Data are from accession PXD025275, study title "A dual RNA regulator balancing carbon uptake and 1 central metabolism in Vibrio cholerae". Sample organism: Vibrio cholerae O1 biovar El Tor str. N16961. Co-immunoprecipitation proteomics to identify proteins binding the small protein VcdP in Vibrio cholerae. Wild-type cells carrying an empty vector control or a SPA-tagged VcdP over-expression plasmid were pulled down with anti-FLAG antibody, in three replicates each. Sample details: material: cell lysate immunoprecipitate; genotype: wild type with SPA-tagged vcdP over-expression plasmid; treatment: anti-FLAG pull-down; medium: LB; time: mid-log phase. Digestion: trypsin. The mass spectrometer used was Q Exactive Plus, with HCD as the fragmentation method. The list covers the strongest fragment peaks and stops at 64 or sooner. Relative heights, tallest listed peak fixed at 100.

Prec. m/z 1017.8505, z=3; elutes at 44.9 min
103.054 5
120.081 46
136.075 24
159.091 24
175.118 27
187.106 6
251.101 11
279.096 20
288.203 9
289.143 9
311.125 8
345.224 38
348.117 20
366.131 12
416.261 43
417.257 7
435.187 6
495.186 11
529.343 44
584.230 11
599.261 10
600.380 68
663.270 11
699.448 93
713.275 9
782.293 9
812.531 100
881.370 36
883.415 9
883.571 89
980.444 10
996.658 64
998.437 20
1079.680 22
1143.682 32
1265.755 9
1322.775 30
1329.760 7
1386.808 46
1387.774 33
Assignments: 175.118 is y1; 288.203 is y2; 345.224 is y3; 416.261 is y4; 529.343 is y5; 600.380 is y6; 699.448 is y7; 812.531 is y8; 883.571 is y9; 996.658 is y10; 1143.682 is y11; 1329.760 is y12; 1386.808 is y13; 279.096 is b2; 366.131 is b3; 584.230 is b5; 713.275 is b6; 998.437 is b9; 348.117 is b3-18; 495.186 is b4-18; 782.293 is b7-18; 881.370 is b8-18; 980.444 is b9-18; 251.101 is a2; 187.106 is int. SV; 435.187 is int. SFAE; 120.081 is immonium F; 136.075 is immonium Y; 159.091 is immonium W
Assignment: DYSFAESVVYGFGSGVGWM(ox)LAIVALAGIR [high]
Calculated monoisotopic mass: 3050.5212 Da
Matched intensity: 86%
Protein: Na(+)-translocating NADH-quinone reductase subunit E (nqrE, Q9X4Q7)
Protein's organism: Vibrio cholerae
Observed mass: 3050.530 Da